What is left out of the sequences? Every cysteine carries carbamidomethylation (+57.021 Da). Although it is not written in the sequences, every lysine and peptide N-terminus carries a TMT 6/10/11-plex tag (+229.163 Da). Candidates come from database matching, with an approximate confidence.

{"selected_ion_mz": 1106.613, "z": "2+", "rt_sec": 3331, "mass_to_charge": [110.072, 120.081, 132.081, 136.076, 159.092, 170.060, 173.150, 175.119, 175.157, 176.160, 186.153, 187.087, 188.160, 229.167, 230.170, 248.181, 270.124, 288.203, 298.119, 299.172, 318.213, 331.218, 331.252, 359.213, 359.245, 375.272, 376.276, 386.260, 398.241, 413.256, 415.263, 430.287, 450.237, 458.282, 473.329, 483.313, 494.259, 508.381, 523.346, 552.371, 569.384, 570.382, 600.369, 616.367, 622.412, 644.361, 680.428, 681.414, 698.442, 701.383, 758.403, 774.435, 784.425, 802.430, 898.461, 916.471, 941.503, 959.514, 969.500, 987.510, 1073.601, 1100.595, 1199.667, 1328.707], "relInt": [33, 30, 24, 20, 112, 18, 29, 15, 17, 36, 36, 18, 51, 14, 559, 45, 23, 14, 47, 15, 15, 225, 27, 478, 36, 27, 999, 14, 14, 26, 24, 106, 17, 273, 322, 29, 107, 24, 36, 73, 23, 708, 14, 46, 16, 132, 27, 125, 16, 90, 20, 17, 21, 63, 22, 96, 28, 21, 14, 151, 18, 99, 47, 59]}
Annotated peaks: y1 +K (376.276), y2 +P (473.329), y3 +P (570.382), y4 +Q (698.442), b1 +E (359.213), b2 +V (458.282), b3 +W (644.361), b4 +G (701.383), b5 +T (802.430), b6 +N (916.471), b7 +A (987.510), b8 +L (1100.595), b9 +V (1199.667), b10 +E (1328.707), y1-NH3 (359.245), y3-H2O (552.371), y4-H2O (680.428), y4-NH3 (681.414), b5-H2O (784.425), b6-H2O (898.461), b7-H2O (969.500), a1 (331.218), a2 (430.287), a3 (616.367), a5 (774.435), a7 (959.514), int NAL (299.172), int NALV (398.241), Imm-W (159.092), cleaved tag (230.170)
ID: EVWGTNALVEWQPPK (very strong, 99%)
PTMs: only the fixed ones; Monoisotopic mass: 2211.2094 Da; Share of listed intensity explained: 84%; Protein: Myosin-binding protein C, fast-type (Mybpc2, Q5XKE0); Residues: 938-952; Organism: Mus musculus; Precursor neutral mass: 2211.211 Da; Residues whose order the peaks leave open: none

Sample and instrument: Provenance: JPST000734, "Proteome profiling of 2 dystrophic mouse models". Organism: Mus musculus. Recorded for this sample: strain: C57BL/6 background; material: tibialis anterior muscle; health: mixed: healthy and Duchenne muscular dystrophy models; multiplexed genotypes: wild type, mdx, mdx52 (3 mice each); fraction: IEF fraction 47. Peptides were produced with trypsin as the protease. Precursors were fragmented using HCD; instrument: Q Exactive.